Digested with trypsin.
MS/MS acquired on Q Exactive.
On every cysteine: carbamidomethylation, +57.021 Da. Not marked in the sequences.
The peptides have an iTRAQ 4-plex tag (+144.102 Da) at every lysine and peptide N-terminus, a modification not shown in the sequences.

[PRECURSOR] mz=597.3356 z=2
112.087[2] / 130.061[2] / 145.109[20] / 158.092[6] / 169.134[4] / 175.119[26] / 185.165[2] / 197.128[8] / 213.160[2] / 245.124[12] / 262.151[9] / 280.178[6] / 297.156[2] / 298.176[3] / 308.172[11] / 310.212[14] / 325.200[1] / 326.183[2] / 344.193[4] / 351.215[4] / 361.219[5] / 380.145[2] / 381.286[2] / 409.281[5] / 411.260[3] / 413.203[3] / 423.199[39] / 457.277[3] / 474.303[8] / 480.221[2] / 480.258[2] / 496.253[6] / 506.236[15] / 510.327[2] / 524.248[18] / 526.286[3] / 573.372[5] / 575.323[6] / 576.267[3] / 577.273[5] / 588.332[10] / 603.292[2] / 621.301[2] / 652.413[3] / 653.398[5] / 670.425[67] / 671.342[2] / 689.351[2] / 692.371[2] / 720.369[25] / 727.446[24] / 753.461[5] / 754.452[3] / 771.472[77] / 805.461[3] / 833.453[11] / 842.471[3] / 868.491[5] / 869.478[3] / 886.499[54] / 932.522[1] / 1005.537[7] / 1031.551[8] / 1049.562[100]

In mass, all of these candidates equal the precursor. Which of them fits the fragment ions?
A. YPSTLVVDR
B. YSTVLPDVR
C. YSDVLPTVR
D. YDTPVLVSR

D. Number of matched b and y ions: 4 for A, 5 for B, 3 for C and 15 for D.

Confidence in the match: 0.99
Fragment assignments: 112.087 is Imm-R-NH3, 145.109 is cleaved tag, 158.092 is y1-NH3, 169.134 is internal PV-CO, 175.119 is y1, 185.165 is internal VL-CO, 197.128 is internal PV, 213.160 is internal VL, 245.124 is y2-NH3, 262.151 is y2, 280.178 is a1, 298.176 is internal TPV, 308.172 is b1, 310.212 is internal PVL, 344.193 is y3-NH3, 361.219 is y3, 409.281 is internal PVLV, 411.260 is internal TPVL, 413.203 is internal DTPV, 423.199 is b2, 457.277 is y4-NH3, 474.303 is y4, 496.253 is a3, 506.236 is b3-H2O, 524.248 is b3, 573.372 is y5, 588.332 is parent-H2O++, 603.292 is b4-H2O, 621.301 is b4, 652.413 is y6-H2O, 653.398 is y6-NH3, 670.425 is y6, 692.371 is a5, 720.369 is b5, 753.461 is y7-H2O, 754.452 is y7-NH3, 771.472 is y7, 805.461 is a6, 833.453 is b6, 868.491 is y8-H2O, 869.478 is y8-NH3, 886.499 is y8, 932.522 is b7